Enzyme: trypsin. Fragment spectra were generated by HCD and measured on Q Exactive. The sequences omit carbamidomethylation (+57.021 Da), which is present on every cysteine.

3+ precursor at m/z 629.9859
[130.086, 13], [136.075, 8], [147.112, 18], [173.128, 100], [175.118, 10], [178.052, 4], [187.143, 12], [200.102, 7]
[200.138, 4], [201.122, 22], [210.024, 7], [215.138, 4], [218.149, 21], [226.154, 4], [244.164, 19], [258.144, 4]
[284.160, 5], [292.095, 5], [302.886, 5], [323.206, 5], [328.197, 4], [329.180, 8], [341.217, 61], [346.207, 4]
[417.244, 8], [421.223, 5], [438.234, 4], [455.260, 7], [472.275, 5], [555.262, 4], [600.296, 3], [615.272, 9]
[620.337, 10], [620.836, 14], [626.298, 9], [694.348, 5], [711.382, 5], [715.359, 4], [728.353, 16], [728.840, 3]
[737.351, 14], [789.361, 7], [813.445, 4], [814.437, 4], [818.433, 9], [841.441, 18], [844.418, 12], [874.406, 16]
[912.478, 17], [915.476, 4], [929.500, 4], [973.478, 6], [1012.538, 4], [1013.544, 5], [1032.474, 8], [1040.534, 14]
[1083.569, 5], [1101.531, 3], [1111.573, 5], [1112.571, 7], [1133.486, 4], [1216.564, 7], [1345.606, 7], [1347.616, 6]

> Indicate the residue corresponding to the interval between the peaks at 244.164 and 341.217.
The difference is 97.053, which corresponds to proline (P), residue mass 97.053.

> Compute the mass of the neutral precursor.
Applying (m/z − 1.00728) × 3 yields 1886.936 Da.

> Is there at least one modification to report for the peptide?
Yes. The peptide carries the following: dioxidation on M10.

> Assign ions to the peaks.
y1 +K = 147.112, y2 +P = 244.164, y3 +P = 341.217, y4 +N = 455.260, y6 +QQ = 711.382, y7 +M(diox) = 874.406, y8 +V = 973.478, y9 +Q = 1101.531, y10 +D = 1216.564, y11 +E = 1345.606, y12 2+ +K = 737.351, y14 2+ +TI = 844.418, b2 +TV = 201.122, b8 = 915.476, y1-NH3 = 130.086, y2-H2O = 226.154, y3-H2O = 323.206, y4-NH3 = 438.234, y6-NH3 = 694.348, y12-H2O 2+ = 728.353, y12-NH3 2+ = 728.840, b3-H2O = 284.160, a2 = 173.128, internal-TI-CO = 187.143, internal-TI = 215.138, internal-KE = 258.144, internal-M(diox)Q = 292.095, internal-TIKE = 472.275

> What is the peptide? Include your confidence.
TVTIKEDQVM(diox)QQNPPK - strong

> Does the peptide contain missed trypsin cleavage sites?
Uncut after K5; total 1.

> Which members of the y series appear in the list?
y1, y2, y3, y4, y6, y7, y8, y9, y10, y11, y12 and y14.